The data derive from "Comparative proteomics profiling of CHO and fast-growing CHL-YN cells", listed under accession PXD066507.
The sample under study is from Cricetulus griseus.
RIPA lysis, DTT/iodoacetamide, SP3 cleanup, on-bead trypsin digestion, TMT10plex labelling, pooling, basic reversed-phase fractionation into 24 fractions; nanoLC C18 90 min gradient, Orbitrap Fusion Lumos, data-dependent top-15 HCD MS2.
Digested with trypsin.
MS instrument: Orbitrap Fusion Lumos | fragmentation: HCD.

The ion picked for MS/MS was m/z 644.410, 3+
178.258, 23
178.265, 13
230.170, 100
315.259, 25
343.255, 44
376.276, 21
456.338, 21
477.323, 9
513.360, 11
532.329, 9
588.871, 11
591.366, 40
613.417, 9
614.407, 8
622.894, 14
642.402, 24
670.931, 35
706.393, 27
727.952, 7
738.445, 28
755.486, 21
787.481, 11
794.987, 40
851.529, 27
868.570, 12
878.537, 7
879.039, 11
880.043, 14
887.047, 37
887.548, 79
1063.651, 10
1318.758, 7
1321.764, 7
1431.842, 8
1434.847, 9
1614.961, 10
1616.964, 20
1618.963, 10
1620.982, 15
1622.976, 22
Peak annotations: 376.276 y1, 477.323 y2, 591.366 y3, 706.393 y4, 1063.651 y5, 532.329 y5^2, 588.871 y6^2, 738.445 y9^2, 794.987 y10^2, 343.255 b1, 456.338 b2, 513.360 b3, 642.402 b4, 755.486 b5, 868.570 b6, 613.417 b7^2, 670.931 b8^2, 727.952 b9^2, 315.259 a1, 614.407 a4, 230.170 tag ion
Candidate: (+229.16)-LLGELLK(+229.16)DNTK(+229.16)
P(correct): 99%
Modifications: a TMT 6/10/11-plex tag on the N-terminus, a TMT 6/10/11-plex tag on K7 and a TMT 6/10/11-plex tag on K11
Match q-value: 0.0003
Order taken from the database: none